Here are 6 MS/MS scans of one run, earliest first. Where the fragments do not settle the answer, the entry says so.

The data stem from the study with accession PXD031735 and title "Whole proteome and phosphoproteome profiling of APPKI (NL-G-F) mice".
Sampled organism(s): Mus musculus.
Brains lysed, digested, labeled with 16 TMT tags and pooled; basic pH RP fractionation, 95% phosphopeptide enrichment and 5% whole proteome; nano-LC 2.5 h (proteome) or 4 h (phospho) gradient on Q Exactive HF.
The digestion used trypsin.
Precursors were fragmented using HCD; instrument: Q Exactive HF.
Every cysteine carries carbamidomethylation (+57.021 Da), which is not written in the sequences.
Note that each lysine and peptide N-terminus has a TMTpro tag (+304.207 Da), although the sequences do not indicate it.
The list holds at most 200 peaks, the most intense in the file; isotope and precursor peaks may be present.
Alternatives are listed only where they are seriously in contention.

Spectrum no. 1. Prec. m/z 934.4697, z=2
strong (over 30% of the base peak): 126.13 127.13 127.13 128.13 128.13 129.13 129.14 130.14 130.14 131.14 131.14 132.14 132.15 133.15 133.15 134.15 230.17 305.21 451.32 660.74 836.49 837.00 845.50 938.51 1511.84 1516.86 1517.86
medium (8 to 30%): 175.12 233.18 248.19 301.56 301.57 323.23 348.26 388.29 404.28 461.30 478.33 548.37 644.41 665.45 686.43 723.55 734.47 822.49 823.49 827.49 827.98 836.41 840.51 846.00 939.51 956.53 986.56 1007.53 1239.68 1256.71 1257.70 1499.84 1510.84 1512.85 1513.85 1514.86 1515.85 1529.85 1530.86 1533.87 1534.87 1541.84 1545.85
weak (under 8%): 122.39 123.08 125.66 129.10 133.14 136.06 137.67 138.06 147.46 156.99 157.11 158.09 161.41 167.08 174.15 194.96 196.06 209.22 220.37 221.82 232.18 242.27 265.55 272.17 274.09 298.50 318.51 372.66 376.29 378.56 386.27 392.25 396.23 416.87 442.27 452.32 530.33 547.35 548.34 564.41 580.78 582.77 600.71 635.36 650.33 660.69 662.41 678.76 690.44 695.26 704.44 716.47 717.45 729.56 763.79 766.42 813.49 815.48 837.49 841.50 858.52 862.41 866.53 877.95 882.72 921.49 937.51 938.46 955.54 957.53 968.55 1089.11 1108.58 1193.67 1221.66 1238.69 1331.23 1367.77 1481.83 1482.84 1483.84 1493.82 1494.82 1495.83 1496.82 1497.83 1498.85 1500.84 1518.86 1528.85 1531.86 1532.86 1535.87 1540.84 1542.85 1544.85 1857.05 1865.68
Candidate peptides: {"VGS[Phospho]RHDS[Phospho]TLK": "95%"}
Mods: phosphorylation on S3 and phosphorylation on S7 | Precursor neutral mass: 1866.925 Da
Fragment matches: 451.32 -> y1; 564.41 -> y2; 665.45 -> y3; 404.28 -> b1; 461.30 -> b2; 734.47 -> y4-H3PO4; 986.56 -> y6-H3PO4; 530.33 -> b3-H3PO4; 686.43 -> b4-H3PO4; 823.49 -> b5-H3PO4; 938.51 -> b6-H3PO4; 376.29 -> a1; 305.21 -> tag ion; 126.13 -> reporter; 127.13 -> reporter; 127.13 -> reporter; 128.13 -> reporter; 128.13 -> reporter; 129.13 -> reporter; 129.14 -> reporter; 130.14 -> reporter; 130.14 -> reporter; 131.14 -> reporter; 131.14 -> reporter; 132.14 -> reporter; 132.15 -> reporter; 133.14 -> reporter; 133.15 -> reporter; 133.15 -> reporter; 134.15 -> reporter; 452.32 -> y1 13C; 939.51 -> b6-H3PO4 13C

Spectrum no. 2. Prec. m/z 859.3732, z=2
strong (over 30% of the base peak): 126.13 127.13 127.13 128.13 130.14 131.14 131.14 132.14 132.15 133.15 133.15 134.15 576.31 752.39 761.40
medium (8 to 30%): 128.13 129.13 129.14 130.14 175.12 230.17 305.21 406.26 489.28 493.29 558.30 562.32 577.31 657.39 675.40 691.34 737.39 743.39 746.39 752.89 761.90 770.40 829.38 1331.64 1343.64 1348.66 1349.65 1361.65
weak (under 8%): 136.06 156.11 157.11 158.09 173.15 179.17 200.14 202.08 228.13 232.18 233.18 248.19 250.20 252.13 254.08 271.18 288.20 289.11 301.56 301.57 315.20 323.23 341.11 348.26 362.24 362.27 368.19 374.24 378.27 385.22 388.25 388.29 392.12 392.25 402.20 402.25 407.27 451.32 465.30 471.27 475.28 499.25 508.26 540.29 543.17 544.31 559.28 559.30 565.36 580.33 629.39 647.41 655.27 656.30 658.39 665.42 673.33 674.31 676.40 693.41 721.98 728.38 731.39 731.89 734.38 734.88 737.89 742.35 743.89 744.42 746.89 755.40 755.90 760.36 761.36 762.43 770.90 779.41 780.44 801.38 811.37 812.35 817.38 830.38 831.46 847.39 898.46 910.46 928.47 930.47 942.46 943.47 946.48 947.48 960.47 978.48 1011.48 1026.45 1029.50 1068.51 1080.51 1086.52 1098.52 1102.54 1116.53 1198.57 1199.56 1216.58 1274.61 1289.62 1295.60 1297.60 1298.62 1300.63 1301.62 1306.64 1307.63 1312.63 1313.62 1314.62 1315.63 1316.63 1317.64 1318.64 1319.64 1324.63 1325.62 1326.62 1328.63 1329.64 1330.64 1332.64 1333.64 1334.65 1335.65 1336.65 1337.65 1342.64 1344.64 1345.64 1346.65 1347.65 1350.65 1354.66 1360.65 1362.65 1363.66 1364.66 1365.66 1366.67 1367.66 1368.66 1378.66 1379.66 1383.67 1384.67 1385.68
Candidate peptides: {"TSS[Phospho]LSS[Phospho]DSSNLR": "85%", "TSS[Phospho]LS[Phospho]SDSSNLR": "10%"}
Mods: phosphorylation on S3 and phosphorylation on S6 | Precursor neutral mass: 1716.732 Da
Fragment matches (top candidate): 175.12 -> y1; 288.20 -> y2; 402.25 -> y3; 489.28 -> y4; 576.31 -> y5; 691.34 -> y6; 406.26 -> b1; 493.29 -> b2; 157.11 -> y1-H2O; 158.09 -> y1-NH3; 271.18 -> y2-NH3; 385.22 -> y3-NH3; 471.27 -> y4-H2O; 558.30 -> y5-H2O; 559.28 -> y5-NH3; 673.33 -> y6-H2O; 674.31 -> y6-NH3; 760.36 -> y7-H3PO4; 847.39 -> y8-H3PO4; 960.47 -> y9-H3PO4; 475.28 -> b2-H2O; 562.32 -> b3-H3PO4; 675.40 -> b4-H3PO4; 762.43 -> b5-H3PO4; 378.27 -> a1; 465.30 -> a2; 289.11 -> internal SSN; 402.20 -> internal SSNL; 305.21 -> tag ion; 126.13 -> reporter; 127.13 -> reporter; 127.13 -> reporter; 128.13 -> reporter; 128.13 -> reporter; 129.13 -> reporter; 129.14 -> reporter; 130.14 -> reporter; 130.14 -> reporter; 131.14 -> reporter; 131.14 -> reporter; 132.14 -> reporter; 132.15 -> reporter; 133.15 -> reporter; 133.15 -> reporter; 134.15 -> reporter; 407.27 -> b1 13C; 559.30 -> y5-H2O 13C; 577.31 -> y5 13C; 676.40 -> b4-H3PO4 13C; 761.36 -> y7-H3PO4 13C

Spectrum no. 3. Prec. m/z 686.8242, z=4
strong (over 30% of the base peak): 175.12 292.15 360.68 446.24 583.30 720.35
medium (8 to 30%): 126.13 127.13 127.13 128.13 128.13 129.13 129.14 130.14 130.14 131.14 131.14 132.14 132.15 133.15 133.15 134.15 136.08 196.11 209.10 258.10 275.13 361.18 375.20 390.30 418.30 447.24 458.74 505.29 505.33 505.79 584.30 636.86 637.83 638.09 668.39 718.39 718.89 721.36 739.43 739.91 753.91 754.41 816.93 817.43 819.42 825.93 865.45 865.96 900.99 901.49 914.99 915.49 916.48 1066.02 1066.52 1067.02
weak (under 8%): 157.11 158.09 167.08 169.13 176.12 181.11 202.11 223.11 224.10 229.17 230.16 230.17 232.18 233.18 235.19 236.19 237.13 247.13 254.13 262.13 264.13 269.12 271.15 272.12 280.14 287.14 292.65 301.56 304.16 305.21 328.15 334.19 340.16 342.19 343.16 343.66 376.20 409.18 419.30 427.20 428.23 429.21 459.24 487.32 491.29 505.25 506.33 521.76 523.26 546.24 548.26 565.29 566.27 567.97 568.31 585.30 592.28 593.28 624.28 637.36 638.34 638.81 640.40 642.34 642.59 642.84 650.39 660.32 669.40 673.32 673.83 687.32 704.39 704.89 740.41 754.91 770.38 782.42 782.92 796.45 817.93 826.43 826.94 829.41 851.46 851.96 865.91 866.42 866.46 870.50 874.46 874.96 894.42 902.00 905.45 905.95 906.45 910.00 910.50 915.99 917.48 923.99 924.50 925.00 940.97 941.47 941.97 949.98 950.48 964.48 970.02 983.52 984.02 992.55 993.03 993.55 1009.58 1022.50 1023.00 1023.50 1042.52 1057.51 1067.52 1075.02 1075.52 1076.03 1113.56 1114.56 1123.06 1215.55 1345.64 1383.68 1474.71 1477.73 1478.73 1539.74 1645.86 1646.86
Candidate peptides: {"LSYAGGRPPS[Phospho]YAGS[Phospho]PVHHAAER": "99%"}
Mods: phosphorylation on S10 and phosphorylation on S14 | Precursor neutral mass: 2743.268 Da
Fragment matches: 175.12 -> y1; 304.16 -> y2; 375.20 -> y3; 446.24 -> y4; 583.30 -> y5; 292.15 -> y5^2; 720.35 -> y6; 360.68 -> y6^2; 819.42 -> y7; 916.48 -> y8; 458.74 -> y8^2; 418.30 -> b1; 505.33 -> b2; 668.39 -> b3; 739.43 -> b4; 796.45 -> b5; 1009.58 -> b7; 505.29 -> b7^2; 157.11 -> y1-H2O; 158.09 -> y1-NH3; 287.14 -> y2-NH3; 428.23 -> y4-H2O; 429.21 -> y4-NH3; 565.29 -> y5-H2O; 566.27 -> y5-NH3; 1042.52 -> y10-H3PO4; 521.76 -> y10-H3PO4^2; 1113.56 -> y11-H3PO4; 638.81 -> y12-H3PO4^2; 487.32 -> b2-H2O; 650.39 -> b3-H2O; 992.55 -> b7-NH3; 636.86 -> b10-H3PO4^2; 718.39 -> b11-H3PO4^2; 753.91 -> b12-H3PO4^2; 782.42 -> b13-H3PO4^2; 865.91 -> b14-H3PO4^2; 390.30 -> a1; 640.40 -> a3; 181.11 -> internal HA-CO; 209.10 -> internal HA; 237.13 -> internal VH; 247.13 -> internal HH-CO; 271.15 -> internal GGR; 272.12 -> internal AAE; 275.13 -> internal HH; 280.14 -> internal HAA; 334.19 -> internal PVH; 342.19 -> internal AGGR; 409.18 -> internal HAAE; 136.08 -> Y immonium; 305.21 -> tag ion; 126.13 -> reporter; 127.13 -> reporter; 127.13 -> reporter; 128.13 -> reporter; 128.13 -> reporter; 129.13 -> reporter; 129.14 -> reporter; 130.14 -> reporter; 130.14 -> reporter; 131.14 -> reporter; 131.14 -> reporter; 132.14 -> reporter; 132.15 -> reporter; 133.15 -> reporter; 133.15 -> reporter; 134.15 -> reporter; 176.12 -> y1 13C; 292.65 -> y5^2 13C; 361.18 -> y6^2 13C; 376.20 -> y3 13C; 419.30 -> b1 13C; 447.24 -> y4 13C; 459.24 -> y8^2 13C; 505.79 -> b7^2 13C; 506.33 -> b2 13C; 584.30 -> y5 13C; 585.30 -> y5 13C2; 637.36 -> b10-H3PO4^2 13C; 669.40 -> b3 13C; 718.89 -> b11-H3PO4^2 13C; 721.36 -> y6 13C; 754.41 -> b12-H3PO4^2 13C; 754.91 -> b12-H3PO4^2 13C2; 782.92 -> b13-H3PO4^2 13C; 866.42 -> b14-H3PO4^2 13C; 917.48 -> y8 13C; 993.55 -> b7-NH3 13C; 1114.56 -> y11-H3PO4 13C

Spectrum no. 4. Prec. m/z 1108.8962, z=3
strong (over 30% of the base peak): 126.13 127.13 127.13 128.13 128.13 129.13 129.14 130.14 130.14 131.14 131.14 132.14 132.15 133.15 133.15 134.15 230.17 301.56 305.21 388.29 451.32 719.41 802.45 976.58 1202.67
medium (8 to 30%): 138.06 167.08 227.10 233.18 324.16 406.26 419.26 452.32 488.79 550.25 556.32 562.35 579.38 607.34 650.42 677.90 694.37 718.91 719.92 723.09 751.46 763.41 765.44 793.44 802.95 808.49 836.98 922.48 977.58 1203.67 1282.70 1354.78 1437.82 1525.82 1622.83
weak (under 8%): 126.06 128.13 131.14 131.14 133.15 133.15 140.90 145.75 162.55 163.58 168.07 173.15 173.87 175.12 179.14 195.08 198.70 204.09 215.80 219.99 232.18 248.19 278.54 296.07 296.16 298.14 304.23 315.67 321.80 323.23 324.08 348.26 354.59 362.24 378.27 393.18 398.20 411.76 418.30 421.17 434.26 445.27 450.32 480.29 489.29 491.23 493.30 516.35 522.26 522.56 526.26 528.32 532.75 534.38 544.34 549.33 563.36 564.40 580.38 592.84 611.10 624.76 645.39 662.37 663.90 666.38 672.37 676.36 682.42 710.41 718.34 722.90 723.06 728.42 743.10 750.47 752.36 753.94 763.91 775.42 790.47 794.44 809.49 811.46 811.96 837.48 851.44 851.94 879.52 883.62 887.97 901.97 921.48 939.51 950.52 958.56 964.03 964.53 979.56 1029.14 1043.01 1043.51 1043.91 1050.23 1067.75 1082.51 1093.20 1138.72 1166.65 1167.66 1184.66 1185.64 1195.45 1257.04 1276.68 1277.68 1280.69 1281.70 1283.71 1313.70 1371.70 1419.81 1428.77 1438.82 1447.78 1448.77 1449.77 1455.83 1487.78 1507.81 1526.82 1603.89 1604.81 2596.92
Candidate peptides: {"TSNSVEKT[Phospho]PS[Phospho]PPEPEPAGTAQK": "99%"}
Mods: phosphorylation on T8 and phosphorylation on S10 | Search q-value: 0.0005 | Precursor neutral mass: 3323.667 Da
Fragment matches: 451.32 -> y1; 579.38 -> y2; 650.42 -> y3; 751.46 -> y4; 808.49 -> y5; 879.52 -> y6; 976.58 -> y7; 488.79 -> y7^2; 1202.67 -> y9; 1428.77 -> y11; 1525.82 -> y12; 763.41 -> y12^2; 406.26 -> b1; 493.30 -> b2; 607.34 -> b3; 694.37 -> b4; 793.44 -> b5; 922.48 -> b6; 1354.78 -> b7; 677.90 -> b7^2; 562.35 -> y2-NH3; 790.47 -> y5-H2O; 958.56 -> y7-H2O; 1184.66 -> y9-H2O; 1185.64 -> y9-NH3; 592.84 -> y9-H2O^2; 1313.70 -> y10-H2O; 1507.81 -> y12-H2O; 676.36 -> b4-H2O; 775.42 -> b5-H2O; 1437.82 -> b8-H3PO4; 719.41 -> b8-H3PO4^2; 851.44 -> b10-H3PO4^2; 378.27 -> a1; 666.38 -> a4; 765.44 -> a5; 227.10 -> internal PE; 298.14 -> internal EPA; 324.16 -> internal PPE; 398.20 -> internal PAGTA; 526.26 -> internal PAGTAQ; 550.25 -> internal PPEPE; 305.21 -> tag ion; 126.13 -> reporter; 127.13 -> reporter; 127.13 -> reporter; 128.13 -> reporter; 128.13 -> reporter; 128.13 -> reporter; 129.13 -> reporter; 129.14 -> reporter; 130.14 -> reporter; 130.14 -> reporter; 131.14 -> reporter; 131.14 -> reporter; 131.14 -> reporter; 131.14 -> reporter; 132.14 -> reporter; 132.15 -> reporter; 133.15 -> reporter; 133.15 -> reporter; 133.15 -> reporter; 133.15 -> reporter; 134.15 -> reporter; 452.32 -> y1 13C; 489.29 -> y7^2 13C; 563.36 -> y2-NH3 13C; 580.38 -> y2 13C; 719.92 -> b8-H3PO4^2 13C; 763.91 -> y12^2 13C; 794.44 -> b5 13C; 809.49 -> y5 13C; 851.94 -> b10-H3PO4^2 13C; 977.58 -> y7 13C; 1203.67 -> y9 13C; 1438.82 -> b8-H3PO4 13C; 1526.82 -> y12 13C

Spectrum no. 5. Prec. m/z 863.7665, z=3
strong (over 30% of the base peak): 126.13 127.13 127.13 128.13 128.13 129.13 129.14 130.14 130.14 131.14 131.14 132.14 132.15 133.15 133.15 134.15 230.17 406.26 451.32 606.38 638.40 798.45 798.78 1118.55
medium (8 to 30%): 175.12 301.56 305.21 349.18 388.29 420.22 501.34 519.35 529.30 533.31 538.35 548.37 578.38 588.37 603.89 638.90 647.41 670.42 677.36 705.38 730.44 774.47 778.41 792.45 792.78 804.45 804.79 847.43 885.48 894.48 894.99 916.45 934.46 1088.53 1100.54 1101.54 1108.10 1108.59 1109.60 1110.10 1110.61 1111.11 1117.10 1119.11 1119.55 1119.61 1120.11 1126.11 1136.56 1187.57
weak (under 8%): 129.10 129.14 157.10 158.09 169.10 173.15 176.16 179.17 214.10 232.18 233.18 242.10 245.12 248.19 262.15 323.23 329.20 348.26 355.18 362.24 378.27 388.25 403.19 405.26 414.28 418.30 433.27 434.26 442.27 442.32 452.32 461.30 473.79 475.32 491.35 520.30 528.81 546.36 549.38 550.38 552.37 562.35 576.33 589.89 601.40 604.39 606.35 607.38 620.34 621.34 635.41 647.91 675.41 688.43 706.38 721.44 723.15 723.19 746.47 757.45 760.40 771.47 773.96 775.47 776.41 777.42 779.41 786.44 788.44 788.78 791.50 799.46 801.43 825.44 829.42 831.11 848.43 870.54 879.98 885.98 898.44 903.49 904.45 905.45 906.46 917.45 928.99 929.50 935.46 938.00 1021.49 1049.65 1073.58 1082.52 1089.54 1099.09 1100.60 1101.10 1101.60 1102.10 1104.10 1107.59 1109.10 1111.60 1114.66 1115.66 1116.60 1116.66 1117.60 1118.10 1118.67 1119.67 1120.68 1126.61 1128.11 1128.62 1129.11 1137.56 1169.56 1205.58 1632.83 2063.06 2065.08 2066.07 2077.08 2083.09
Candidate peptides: {"TLSPAKS[Phospho]PSSS[Phospho]TGSIASSR": "80%", "TLSPAKS[Phospho]PSSST[Phospho]GSIASSR": "10%", "TLSPAKS[Phospho]PSS[Phospho]STGSIASSR": "5%"}
Precursor neutral mass: 2588.278 Da
Fragment matches (top candidate): 175.12 -> y1; 262.15 -> y2; 349.18 -> y3; 420.22 -> y4; 533.31 -> y5; 620.34 -> y6; 677.36 -> y7; 778.41 -> y8; 406.26 -> b1; 519.35 -> b2; 606.38 -> b3; 774.47 -> b5; 603.89 -> b6^2; 158.09 -> y1-NH3; 245.12 -> y2-NH3; 403.19 -> y4-NH3; 760.40 -> y8-H2O; 847.43 -> y9-H3PO4; 934.46 -> y10-H3PO4; 1021.49 -> y11-H3PO4; 1118.55 -> y12-H3PO4; 501.34 -> b2-H2O; 588.37 -> b3-H2O; 638.40 -> b7-H3PO4^2; 730.44 -> b9-H3PO4^2; 773.96 -> b10-H3PO4^2; 378.27 -> a1; 491.35 -> a2; 578.38 -> a3; 746.47 -> a5; 831.11 -> precursor-H3PO4^3; 601.40 -> internal PAK; 688.43 -> internal SPAK; 305.21 -> tag ion; 126.13 -> reporter; 127.13 -> reporter; 127.13 -> reporter; 128.13 -> reporter; 128.13 -> reporter; 129.13 -> reporter; 129.14 -> reporter; 129.14 -> reporter; 130.14 -> reporter; 130.14 -> reporter; 131.14 -> reporter; 131.14 -> reporter; 132.14 -> reporter; 132.15 -> reporter; 133.15 -> reporter; 133.15 -> reporter; 134.15 -> reporter; 604.39 -> b6^2 13C; 607.38 -> b3 13C; 621.34 -> y6 13C; 638.90 -> b7-H3PO4^2 13C; 775.47 -> b5 13C; 779.41 -> y8 13C; 848.43 -> y9-H3PO4 13C; 935.46 -> y10-H3PO4 13C; 1119.55 -> y12-H3PO4 13C

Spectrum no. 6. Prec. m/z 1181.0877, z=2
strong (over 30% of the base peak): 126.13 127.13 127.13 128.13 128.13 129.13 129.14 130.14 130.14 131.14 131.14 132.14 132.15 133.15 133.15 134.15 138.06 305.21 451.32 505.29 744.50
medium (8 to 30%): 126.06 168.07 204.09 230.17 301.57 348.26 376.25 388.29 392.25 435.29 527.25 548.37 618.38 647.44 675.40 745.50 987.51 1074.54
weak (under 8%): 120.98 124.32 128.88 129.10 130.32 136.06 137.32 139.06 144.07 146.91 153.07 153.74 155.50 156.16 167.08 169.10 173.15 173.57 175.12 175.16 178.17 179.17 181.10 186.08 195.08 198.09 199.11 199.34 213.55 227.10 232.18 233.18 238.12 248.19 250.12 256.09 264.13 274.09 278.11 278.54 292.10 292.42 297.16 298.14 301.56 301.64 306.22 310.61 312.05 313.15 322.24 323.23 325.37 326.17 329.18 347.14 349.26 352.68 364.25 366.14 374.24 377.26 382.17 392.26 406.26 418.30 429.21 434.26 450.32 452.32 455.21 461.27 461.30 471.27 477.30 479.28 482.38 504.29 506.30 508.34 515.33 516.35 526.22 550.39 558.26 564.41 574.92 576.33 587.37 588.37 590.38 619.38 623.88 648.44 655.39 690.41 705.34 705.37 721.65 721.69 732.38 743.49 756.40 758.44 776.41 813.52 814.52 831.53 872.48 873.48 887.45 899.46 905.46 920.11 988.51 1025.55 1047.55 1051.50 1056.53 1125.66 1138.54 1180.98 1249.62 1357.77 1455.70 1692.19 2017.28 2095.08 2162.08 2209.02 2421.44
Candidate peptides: {"AELGM[Oxidation]NDSPS[Phospho]QSPPVK": "55%", "AELGM[Oxidation]NDSPSQS[Phospho]PPVK": "35%", "AELGM[Oxidation]NDS[Phospho]PSQSPPVK": "5%"}
Precursor neutral mass: 2360.161 Da
Fragment matches (top candidate): 451.32 -> y1; 550.39 -> y2; 647.44 -> y3; 744.50 -> y4; 831.53 -> y5; 376.25 -> b1; 505.29 -> b2; 618.38 -> b3; 675.40 -> b4; 1051.50 -> b7; 1138.54 -> b8; 813.52 -> y5-H2O; 1125.66 -> y8-H3PO4; 758.44 -> b5-CH4SO; 872.48 -> b6-CH4SO; 987.51 -> b7-CH4SO; 1074.54 -> b8-CH4SO; 348.26 -> a1; 477.30 -> a2; 590.38 -> a3; 313.15 -> internal QSP; 305.21 -> tag ion; 126.13 -> reporter; 127.13 -> reporter; 127.13 -> reporter; 128.13 -> reporter; 128.13 -> reporter; 129.13 -> reporter; 129.14 -> reporter; 130.14 -> reporter; 130.14 -> reporter; 131.14 -> reporter; 131.14 -> reporter; 132.14 -> reporter; 132.15 -> reporter; 133.15 -> reporter; 133.15 -> reporter; 134.15 -> reporter; 306.22 -> tag ion 13C; 349.26 -> a1 13C; 377.26 -> b1 13C; 452.32 -> y1 13C; 506.30 -> b2 13C; 619.38 -> b3 13C; 648.44 -> y3 13C; 745.50 -> y4 13C; 814.52 -> y5-H2O 13C; 873.48 -> b6-CH4SO 13C; 988.51 -> b7-CH4SO 13C